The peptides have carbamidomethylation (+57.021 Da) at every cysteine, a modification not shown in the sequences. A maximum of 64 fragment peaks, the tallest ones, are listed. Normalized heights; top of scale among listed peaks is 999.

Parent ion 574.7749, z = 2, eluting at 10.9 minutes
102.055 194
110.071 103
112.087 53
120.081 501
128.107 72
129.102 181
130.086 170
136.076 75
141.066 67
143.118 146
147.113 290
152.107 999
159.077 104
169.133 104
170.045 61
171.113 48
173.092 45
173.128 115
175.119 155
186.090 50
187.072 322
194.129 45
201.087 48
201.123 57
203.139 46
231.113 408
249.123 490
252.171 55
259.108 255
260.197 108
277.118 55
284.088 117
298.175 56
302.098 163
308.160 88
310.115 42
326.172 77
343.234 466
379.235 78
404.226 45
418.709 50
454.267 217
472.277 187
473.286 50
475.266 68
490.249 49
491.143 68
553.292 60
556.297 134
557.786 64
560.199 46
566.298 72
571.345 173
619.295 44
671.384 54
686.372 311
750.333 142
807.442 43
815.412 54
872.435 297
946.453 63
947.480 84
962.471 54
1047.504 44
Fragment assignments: y1 at 147.113, y2 at 343.234, y3 at 472.277, y4 at 571.345, y5 at 686.372, y6 at 815.412, y7 at 872.435, b2 at 277.118, y1-18 at 129.102, y1-17 at 130.086, y3-18 at 454.267, b2-18 at 259.108, b5-18 at 560.199, a1 at 102.055, a2 at 249.123, internal GE-28 at 159.077, internal GE at 187.072, internal GED-18 at 284.088, internal EK[Crotonyl]-28 at 298.175, internal GED at 302.098, internal EK[Crotonyl]-18 at 308.160, internal EK[Crotonyl] at 326.172, imm. F at 120.081
Candidates, best first:
1. EFGEDVEK[Crotonyl]K (0.99)
Modified residues: crotonylation on K8
Matched intensity: 54%
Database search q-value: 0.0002
Source protein: Ubiquinone biosynthesis accessory factor UbiK (ubiK, Q46868)
Position in protein: 24-32
Precursor neutral mass: 1147.535 Da

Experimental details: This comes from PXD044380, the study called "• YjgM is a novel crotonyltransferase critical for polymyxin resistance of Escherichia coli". Taxonomy: Escherichia coli. Sample details: material: whole-cell protein; genotype: wild type; extract: crotonyl-lysine peptide enrichment. Proteins were cut into peptides with trypsin. For these measurements the instrument was Q Exactive and fragmentation was done by HCD.